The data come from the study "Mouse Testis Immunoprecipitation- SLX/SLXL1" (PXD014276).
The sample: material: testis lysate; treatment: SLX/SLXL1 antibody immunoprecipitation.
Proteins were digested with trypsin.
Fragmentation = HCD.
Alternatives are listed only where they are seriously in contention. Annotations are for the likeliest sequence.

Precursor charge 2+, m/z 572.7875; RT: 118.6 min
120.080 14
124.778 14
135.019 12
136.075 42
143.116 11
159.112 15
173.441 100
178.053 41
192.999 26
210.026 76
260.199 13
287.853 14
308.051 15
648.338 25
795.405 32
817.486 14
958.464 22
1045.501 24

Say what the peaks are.
y2 = 260.199, y5 = 648.338, y6 = 795.405, y7 = 958.464, y8 = 1045.501, a2 = 159.112, immonium F = 120.080, immonium Y = 136.075

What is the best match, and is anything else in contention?
VSYFSDWIK
How sure: 0.99

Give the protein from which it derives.
Inactive serine protease 39 (Prss39, O70169), residues 300 to 308.